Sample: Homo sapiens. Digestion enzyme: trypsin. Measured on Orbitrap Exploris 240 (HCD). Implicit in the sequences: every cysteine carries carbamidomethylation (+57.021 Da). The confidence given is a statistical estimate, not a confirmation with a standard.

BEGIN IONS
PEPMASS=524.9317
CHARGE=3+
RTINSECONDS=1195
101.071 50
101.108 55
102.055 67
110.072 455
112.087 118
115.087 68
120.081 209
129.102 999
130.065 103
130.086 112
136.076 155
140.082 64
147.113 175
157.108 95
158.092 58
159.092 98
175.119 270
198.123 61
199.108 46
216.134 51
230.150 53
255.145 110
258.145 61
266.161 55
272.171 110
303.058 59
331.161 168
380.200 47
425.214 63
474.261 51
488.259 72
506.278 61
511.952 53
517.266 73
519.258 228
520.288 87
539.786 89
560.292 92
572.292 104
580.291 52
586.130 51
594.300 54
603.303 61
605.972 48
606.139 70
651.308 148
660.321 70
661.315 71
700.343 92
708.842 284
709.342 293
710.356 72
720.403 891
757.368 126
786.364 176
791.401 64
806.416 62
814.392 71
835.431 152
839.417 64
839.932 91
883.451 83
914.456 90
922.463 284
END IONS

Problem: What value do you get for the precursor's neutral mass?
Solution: 1571.773 Da; that is (m/z − 1.00728) times 3.

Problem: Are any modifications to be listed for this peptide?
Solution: No, there is none to report.

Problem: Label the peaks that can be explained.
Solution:
175.119: y1
272.171: y2
572.292: y4
700.343: y5
814.392: y6
660.321: y10++
708.842: y11++
488.259: b4
380.200: b6++
594.300: b9++
651.308: b10++
157.108: y1-H2O
158.092: y1-NH3
255.145: y2-NH3
519.258: precursor-NH3+++
101.071: Q immonium
112.087: R-NH3 immonium
136.076: Y immonium
159.092: W immonium
709.342: y11++ iso1

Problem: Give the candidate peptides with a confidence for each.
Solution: RPAYRDNQWNPR
Match confidence: very high

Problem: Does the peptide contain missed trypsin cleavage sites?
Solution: Cleavage did not occur after R5; the total is 1.

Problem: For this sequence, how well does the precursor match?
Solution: We calculate m/z 524.9308, so the error is +1.7 ppm.